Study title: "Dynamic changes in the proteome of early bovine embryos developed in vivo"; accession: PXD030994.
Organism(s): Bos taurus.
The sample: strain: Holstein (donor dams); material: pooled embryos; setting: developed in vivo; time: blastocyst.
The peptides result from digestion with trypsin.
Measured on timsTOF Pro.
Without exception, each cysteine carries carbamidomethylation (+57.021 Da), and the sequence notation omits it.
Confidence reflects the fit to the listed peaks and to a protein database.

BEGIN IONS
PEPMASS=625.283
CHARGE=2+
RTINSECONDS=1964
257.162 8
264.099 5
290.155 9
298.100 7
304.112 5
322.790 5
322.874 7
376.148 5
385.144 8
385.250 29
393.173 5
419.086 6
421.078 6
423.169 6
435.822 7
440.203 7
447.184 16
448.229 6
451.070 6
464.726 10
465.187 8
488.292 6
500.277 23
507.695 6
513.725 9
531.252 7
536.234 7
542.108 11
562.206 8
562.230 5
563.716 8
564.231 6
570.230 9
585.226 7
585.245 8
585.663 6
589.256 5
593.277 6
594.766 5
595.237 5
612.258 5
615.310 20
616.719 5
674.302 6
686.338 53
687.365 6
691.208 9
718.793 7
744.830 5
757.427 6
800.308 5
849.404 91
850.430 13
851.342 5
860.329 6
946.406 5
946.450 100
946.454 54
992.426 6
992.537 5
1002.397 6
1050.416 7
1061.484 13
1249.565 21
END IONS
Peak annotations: 385.250 (y3); 500.277 (y4); 615.310 (y5); 686.338 (y6); 849.404 (y7); 946.454 (y8); 1061.484 (y9); 531.252 (y9^2+); 304.112 (b3); 564.231 (b5); 464.726 (y8-H2O^2+); 536.234 (a5); 1249.565 (parent); 376.148 (internal DPY); 447.184 (internal DPYA); 562.206 (internal PYADD)
Peptide call: TSDPYADDPIR 99%
Chemical formula: C53H80N14O21
Calculated monoisotopic mass: 1248.5622 Da
Share of listed intensity explained: 47%
Bond coverage: 7 of 10
Protein: Sulfite oxidase, mitochondrial (SUOX, Q3MHX0)
Position in protein: 174-184
Precursor neutral mass: 1248.551 Da